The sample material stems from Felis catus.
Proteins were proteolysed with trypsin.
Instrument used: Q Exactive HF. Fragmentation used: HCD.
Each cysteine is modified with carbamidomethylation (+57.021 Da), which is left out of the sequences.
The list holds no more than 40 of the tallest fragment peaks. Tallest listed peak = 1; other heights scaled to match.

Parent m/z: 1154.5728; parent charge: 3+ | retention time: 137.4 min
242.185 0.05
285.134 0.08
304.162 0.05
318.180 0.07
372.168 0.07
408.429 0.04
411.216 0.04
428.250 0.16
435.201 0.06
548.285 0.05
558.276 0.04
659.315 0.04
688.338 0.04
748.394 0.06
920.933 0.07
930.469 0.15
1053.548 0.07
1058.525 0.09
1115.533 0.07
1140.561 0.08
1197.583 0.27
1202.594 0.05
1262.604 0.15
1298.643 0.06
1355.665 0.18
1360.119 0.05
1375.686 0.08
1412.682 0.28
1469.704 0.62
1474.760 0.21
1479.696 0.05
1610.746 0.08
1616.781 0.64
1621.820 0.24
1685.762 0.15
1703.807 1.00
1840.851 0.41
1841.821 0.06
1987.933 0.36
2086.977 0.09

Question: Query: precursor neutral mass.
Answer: 3460.697 Da [(m/z − 1.00728) × 3].

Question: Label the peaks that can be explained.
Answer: 1703.807 (y17), 1616.781 (y16), 1469.704 (y15), 1840.851 (y18), 1987.933 (y19), 1412.682 (y14), 1197.583 (y11), 1621.820 (b15), 1474.760 (b14), 1355.665 (y13), 1262.604 (b12), 1685.762 (y17-H2O), 2086.977 (y20), 1375.686 (b13), 285.134 (int FH), 1140.561 (y10), 920.933 (y18++), 318.180 (int GFL), 1053.548 (y9), 372.168 (int FHS), 1115.533 (b11), 1298.643 (y12), 748.394 (y6), 435.201 (y3), 1202.594 (y23++), 304.162 (y2), 548.285 (y4)

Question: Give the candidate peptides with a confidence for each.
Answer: ALADQCTGLQGFLVFHSFGGGTGSGFTSLLMER (confident)